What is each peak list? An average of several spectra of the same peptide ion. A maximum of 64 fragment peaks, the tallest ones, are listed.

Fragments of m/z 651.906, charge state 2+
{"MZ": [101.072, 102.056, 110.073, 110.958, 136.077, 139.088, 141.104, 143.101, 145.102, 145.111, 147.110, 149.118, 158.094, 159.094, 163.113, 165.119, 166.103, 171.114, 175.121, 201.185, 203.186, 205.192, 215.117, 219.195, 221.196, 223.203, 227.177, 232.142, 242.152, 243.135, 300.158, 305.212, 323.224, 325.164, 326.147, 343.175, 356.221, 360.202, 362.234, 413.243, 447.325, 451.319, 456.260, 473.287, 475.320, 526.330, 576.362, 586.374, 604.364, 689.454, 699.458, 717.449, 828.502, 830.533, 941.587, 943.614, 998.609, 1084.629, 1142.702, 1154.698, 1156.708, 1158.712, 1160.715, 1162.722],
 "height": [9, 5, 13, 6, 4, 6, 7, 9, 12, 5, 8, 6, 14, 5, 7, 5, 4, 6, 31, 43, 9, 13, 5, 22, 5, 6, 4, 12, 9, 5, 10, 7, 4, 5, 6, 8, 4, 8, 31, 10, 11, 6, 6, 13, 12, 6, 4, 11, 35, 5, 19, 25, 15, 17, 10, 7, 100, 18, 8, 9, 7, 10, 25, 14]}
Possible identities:
#1 [iTRAQ8plex]-GLEIILQGR, probability 99%
Elemental formula: C51[13C]7H103N16[15N]O16 | Share of listed intensity explained: 41% | Bonds covered: 8 of 8 | Organism: Escherichia coli | Order not fixed by the main ion series: none
Assignments: 101.072 [imm Q], 102.056 [imm E], 158.094 [y1-17], 175.121 [y1], 215.117 [y2-17], 232.142 [y2], 305.212 [tag ion], 343.175 [y3-17], 356.221 [int LEI], 360.202 [y3], 362.234 [b1], 447.325 [a2], 456.260 [y4-17], 473.287 [y4], 475.320 [b2], 586.374 [y5], 604.364 [b3], 689.454 [a4], 699.458 [y6], 717.449 [b4], 828.502 [y7], 830.533 [b5], 941.587 [y8], 943.614 [b6]

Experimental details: The sample material stems from Escherichia coli. MS2 fragmentation method: HCD.